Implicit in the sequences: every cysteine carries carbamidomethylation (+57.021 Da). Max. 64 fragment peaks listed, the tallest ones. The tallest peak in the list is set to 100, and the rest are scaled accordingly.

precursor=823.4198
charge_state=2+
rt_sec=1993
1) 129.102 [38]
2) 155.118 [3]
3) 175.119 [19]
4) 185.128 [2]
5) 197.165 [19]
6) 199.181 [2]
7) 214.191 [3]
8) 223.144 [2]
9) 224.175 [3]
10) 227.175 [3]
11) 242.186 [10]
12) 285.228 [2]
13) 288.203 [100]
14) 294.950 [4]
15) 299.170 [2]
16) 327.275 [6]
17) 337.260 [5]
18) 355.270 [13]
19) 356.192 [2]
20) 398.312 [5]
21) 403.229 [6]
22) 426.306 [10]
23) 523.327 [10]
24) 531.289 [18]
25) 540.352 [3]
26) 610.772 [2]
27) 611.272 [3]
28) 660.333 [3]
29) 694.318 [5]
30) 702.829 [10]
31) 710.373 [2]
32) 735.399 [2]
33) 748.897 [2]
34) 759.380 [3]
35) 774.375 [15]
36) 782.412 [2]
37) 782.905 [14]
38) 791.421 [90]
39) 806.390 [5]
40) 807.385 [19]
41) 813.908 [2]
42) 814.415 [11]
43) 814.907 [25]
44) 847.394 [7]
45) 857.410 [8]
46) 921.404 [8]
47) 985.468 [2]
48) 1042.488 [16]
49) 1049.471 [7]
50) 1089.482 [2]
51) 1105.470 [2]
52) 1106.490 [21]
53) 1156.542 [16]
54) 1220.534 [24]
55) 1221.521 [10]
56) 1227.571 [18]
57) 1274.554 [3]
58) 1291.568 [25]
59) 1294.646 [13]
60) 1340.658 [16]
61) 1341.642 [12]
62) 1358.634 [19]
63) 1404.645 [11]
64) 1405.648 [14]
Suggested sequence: KILANGQM(+15.99)NEQDIR (99%)
Molecular formula: C67H116N22O24S; Precursor error: -0.2 ppm; Bond coverage: 13 of 13; Protein match: Dual specificity mitogen-activated protein kinase kinase 5 (MAP2K5, Q13163); Residues: 154-167
Peak annotations: y1 (175.119); int LA (185.128); int IL-CO (199.181); a2 (214.191); b2-H2O (224.175); int IL (227.175); b2 (242.186); y2 (288.203); int LAN (299.170); a3 (327.275); b3-H2O (337.260); b3 (355.270); int LANG (356.192); a4 (398.312); y3 (403.229); b4 (426.306); b5-NH3 (523.327); y4 (531.289); b5 (540.352); y10++ (610.772); y5 (660.333); y12-NH3++ (694.318); y12++ (702.829); y13++ (759.380); y6 (774.375); precursor-CH4SO++ (791.421); precursor-H2O++ (814.415); precursor-NH3++ (814.907); y7-CH4SO (857.410); y7 (921.404); y8-CH4SO (985.468); y9-CH4SO (1042.488); y8 (1049.471); y9 (1106.490); y10-CH4SO (1156.542); y10 (1220.534); y11-CH4SO (1227.571); y11-NH3 (1274.554); y11 (1291.568); b12-CH4SO (1294.646); y12-CH4SO (1340.658); b12 (1358.634); y12 (1404.645); y12 isotope (1405.648)

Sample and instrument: This one is from Homo sapiens. Digestion of the proteins employed trypsin. Fragmented by HCD.